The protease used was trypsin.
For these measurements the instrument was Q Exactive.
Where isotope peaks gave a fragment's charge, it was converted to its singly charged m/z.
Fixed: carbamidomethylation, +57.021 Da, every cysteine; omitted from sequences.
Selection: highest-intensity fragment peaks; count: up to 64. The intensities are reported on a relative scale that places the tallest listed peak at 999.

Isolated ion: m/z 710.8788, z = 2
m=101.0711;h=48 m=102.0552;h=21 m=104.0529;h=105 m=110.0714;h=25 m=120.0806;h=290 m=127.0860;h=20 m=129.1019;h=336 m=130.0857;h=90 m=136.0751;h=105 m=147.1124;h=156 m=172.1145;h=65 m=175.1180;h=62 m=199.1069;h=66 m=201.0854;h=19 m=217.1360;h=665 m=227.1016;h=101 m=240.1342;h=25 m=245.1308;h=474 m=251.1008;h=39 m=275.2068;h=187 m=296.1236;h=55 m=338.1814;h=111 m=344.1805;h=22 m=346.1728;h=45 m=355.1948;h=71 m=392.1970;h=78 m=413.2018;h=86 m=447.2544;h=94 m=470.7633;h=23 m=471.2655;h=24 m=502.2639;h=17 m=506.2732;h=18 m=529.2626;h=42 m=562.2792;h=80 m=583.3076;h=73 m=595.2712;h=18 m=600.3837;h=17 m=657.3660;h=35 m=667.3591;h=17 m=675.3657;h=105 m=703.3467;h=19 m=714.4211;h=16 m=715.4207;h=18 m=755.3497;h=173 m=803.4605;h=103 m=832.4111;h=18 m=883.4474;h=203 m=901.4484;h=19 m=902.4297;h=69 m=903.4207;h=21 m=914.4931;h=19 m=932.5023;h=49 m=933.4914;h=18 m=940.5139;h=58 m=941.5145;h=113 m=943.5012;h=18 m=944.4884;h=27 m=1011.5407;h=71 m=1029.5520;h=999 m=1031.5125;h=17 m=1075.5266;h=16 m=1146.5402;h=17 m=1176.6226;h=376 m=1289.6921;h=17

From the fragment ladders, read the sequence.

The precursor, m/z 710.8788 with charge state 2+, has neutral mass 1419.743 Da.

Beginning at water plus a proton (19.018), read the y ions from the C-terminus:
y1 147.1124: +128.0946 = K
y2 275.2068: +128.0944 = K
y4 447.2544: +172.0476 = a gap that could be D + G
y5 562.2792: +115.0248 = D
y6 675.3657: +113.0865 = L/I
y7 803.4605: +128.0948 = K
y8 932.5023: +129.0418 = E
y9 1029.5520: +97.0497 = P
y10 1176.6226: +147.0706 = F
y11 1289.6921: +113.0695 = L/I
Remaining mass between the last y ion and MH+: 131.06 = M

We read the b series from the N-terminus, starting from a proton (1.007):
b2 245.1308: +244.1235 = a gap that could be F + P, or L/I + M
b3 392.1970: +147.0662 = F
b? 1031.5125: +639.3155 = residues not identified by this step
b? 1146.5402: +115.0277 = D
Last b ion to whole peptide (MH+, less water): 256.20 = maybe K + K

Given the precursor mass, the b ion at 1031.5125 and the y ion at 447.2544 break bonds that are 57.01 apart: G

Peptide matched to the spectrum: MLFPEKLDGDKK, computed mass 1419.743 Da. Caveat: nothing in these steps tells L from I.

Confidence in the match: secure, 99%
Peaks accounted for:
y9: 1029.5520
a2: 217.1360
b2: 245.1308
y10: 1176.6226
y1-18: 129.1019
immonium F: 120.0806
y2: 275.2068
y1: 147.1124
y6^2: 338.1814
y6: 675.3657
immonium M: 104.0529
y7: 803.4605
int(PE): 227.1016
y4: 447.2544
y1-17: 130.0857
y5: 562.2792
b3: 392.1970
int(PEKLD): 583.3076
y9-18: 1011.5407
int(PEK): 355.1948
int(PE-28): 199.1069
y8: 932.5023
immonium E: 102.0552
y8-18: 914.4931
y9-18^2: 506.2732
int(FPEK): 502.2639
y11: 1289.6921
b9: 1031.5125
b10: 1146.5402